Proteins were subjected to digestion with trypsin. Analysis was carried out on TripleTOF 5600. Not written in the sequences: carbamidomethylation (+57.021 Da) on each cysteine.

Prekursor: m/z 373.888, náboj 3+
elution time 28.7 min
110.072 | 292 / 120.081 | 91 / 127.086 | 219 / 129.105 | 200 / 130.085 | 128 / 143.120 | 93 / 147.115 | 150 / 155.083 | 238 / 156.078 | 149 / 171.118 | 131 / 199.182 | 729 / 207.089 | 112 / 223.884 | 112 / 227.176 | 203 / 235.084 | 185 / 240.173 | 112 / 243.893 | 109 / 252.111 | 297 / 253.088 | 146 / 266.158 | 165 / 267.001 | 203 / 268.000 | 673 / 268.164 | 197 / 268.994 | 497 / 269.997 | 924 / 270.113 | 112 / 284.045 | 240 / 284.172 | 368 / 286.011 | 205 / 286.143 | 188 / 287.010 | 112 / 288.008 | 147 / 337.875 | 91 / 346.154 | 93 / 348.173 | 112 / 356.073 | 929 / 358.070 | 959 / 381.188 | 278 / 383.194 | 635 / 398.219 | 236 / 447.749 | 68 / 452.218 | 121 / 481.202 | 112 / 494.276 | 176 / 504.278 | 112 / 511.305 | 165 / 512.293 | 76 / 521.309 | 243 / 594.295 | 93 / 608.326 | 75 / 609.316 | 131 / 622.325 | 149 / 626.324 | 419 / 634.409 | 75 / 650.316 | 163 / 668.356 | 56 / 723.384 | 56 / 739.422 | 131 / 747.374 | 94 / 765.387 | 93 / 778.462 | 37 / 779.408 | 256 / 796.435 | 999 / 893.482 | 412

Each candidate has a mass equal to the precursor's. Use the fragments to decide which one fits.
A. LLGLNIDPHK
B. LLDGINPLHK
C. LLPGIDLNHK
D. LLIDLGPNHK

C, peptide LLPGIDLNHK. Per candidate, the matched b and y ions number 6 for A, 5 for B, 9 for C and 5 for D.

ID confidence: near certain
Fragment annotation: y1 at 147.12, y2 at 284.17, y3 at 398.22, y4 at 511.31, y5 at 626.32, y6 at 739.42, y7 at 796.44, y8 at 893.48, b2 at 227.18, y1-NH3 at 130.09, y3-NH3 at 381.19, y4-NH3 at 494.28, y5-H2O at 608.33, y7-NH3 at 779.41, a2 at 199.18, internal-GID at 286.14, internal-PGID at 383.19, Imm-H at 110.07